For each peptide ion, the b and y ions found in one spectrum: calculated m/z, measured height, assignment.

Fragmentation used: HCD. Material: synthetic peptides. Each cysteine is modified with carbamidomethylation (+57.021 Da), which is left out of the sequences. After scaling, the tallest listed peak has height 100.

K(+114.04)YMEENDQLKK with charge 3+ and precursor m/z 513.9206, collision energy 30
136.0744	9	immonium Y
147.1128	41	y(1)
258.6788	9	y(4) 2+
275.2078	25	y(2)
316.1923	11	y(5) 2+
373.2138	21	y(6) 2+
388.2918	19	y(3)
406.2085	25	b(2)
437.7351	18	y(7) 2+
502.2564	23	y(8) 2+
512.7056	5	b(7) 2+
516.3504	23	y(4)
537.2490	31	b(3)
567.7766	100	y(9) 2+
631.3774	34	y(5)
649.3083	75	y(10) 2+
666.2916	25	b(4)
745.4203	34	y(6)
795.3342	15	b(5)
874.4629	26	y(7)
909.3771	4	b(6)
1003.5055	24	y(8)
1024.4041	6	b(7)
1134.5459	10	y(9)
1152.4626	4	b(8)
1265.5466	2	b(9)
1297.6093	5	y(10)

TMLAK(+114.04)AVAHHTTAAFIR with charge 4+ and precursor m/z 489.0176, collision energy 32
175.1190	33	y(1)
233.0954	61	b(2)
288.2030	42	y(2)
346.1795	13	b(3)
415.2336	3	b(7) 2+
417.2166	6	b(4)
435.2714	31	y(3)
458.7536	42	y(8) 2+
506.3085	40	y(4)
512.9513	14	y(13) 3+
519.2817	4	b(9) 2+
527.2831	38	y(9) 2+
536.6304	39	y(14) 3+
562.8016	39	y(10) 2+
574.3250	39	y(15) 3+
577.3456	47	y(5)
587.8111	5	b(10) 2+
612.3358	39	y(11) 2+
647.8544	100	y(12) 2+
678.3933	60	y(6)
730.3916	6	b(6)
768.9233	48	y(13) 2+
779.4410	75	y(7)
804.4419	54	y(14) 2+
916.4999	48	y(8)
1053.5588	7	y(9)
1124.5959	6	y(10)

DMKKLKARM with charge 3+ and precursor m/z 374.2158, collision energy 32
373.7389	39	y(6) 2+
377.1966	79	y(3)
437.7864	87	y(7) 2+
503.3066	18	y(8) 2+
505.2915	85	y(4)
618.3755	100	y(5)
746.4705	47	y(6)

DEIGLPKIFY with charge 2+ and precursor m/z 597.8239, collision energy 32
182.0812	22	y(1)
245.0768	100	b(2)
329.1496	13	y(2)
334.1943	1	y(5) 2+
358.1609	11	b(3)
390.7364	2	y(6) 2+
415.1823	28	b(4)
442.2336	3	y(3)
475.7891	1	y(8) 2+
528.2664	6	b(5)
570.3286	6	y(4)
667.3813	94	y(5)
753.4141	2	b(7)
780.4655	8	y(6)
837.4869	35	y(7)
866.4982	18	b(8)
950.5710	13	y(8)
1013.5666	7	b(9)

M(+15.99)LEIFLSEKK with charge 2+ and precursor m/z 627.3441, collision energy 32
147.1128	13	y(1)
261.1267	77	b(2)
275.2078	29	y(2)
376.2211	2	y(6) 2+
390.1693	64	b(3)
404.2504	8	y(3)
432.7631	2	y(7) 2+
491.2824	33	y(4)
497.2844	4	y(8) 2+
503.2534	12	b(4)
553.8264	4	y(9) 2+
604.3665	27	y(5)
650.3218	8	b(5)
751.4349	77	y(6)
763.4059	3	b(6)
864.5189	75	y(7)
993.5615	100	y(8)
1106.6456	17	y(9)

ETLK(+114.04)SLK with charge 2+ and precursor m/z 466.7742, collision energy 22
147.1128	40	y(1)
231.0975	23	b(2)
260.1969	15	y(2)
344.1816	2	b(3)
347.2289	100	y(3)
351.7291	23	y(5) 2+
402.2529	14	y(6) 2+
586.3195	8	b(4)
589.3668	69	y(4)
702.4509	70	y(5)
786.4356	11	b(6)
803.4985	8	y(6)